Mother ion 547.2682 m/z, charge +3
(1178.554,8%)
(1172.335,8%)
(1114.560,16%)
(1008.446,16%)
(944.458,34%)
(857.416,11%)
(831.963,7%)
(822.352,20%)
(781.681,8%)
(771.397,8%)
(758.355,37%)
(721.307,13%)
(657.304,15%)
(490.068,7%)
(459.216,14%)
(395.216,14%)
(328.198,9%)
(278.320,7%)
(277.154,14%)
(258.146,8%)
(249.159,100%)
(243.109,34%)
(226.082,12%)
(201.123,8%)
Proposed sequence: YIGQGLSVTFDHM[Oxidation]R
Estimated probability: 0.90
Formula: C72H110N20O22S
Intensity explained: 82%
Cleavages seen: 6 of 13
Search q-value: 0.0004
Neutral mass: 1638.783 Da
Interpreted peaks:
mz,ion
459.22,y(3) +HM[Oxidation]R
721.31,y(5) +FD
822.35,y(6) +T
1008.45,y(8) +SV
1178.55,y(10) +GL
277.15,b(2) +YI
395.22,y(3)-64
657.30,y(5)-64
758.36,y(6)-64
944.46,y(8)-64
1114.56,y(10)-64
249.16,a(2)
201.12,int. LS
243.11,int. GQG
258.15,int. GLS

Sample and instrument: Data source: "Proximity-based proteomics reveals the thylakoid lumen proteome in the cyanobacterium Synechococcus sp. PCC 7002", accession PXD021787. Organisms in this study: Synechococcus sp. and Picosynechococcus sp. PCC 7002. Experimental condition: strain: PCC 7002; material: cells; medium: A+ medium, 37 °C, continuous light; treatment: biotin-phenol 2.5 mM 30 min then H2O2 10 mM 1 min (APEX2 labelling); extract: streptavidin enrichment of biotinylated proteins, on-bead trypsin digest. Peptides were produced with trypsin as the protease. The mass spectrometer used for acquisition was Q Exactive HF-X. Processing: isotope clusters collapsed and converted to charge 1; other peaks left as measured.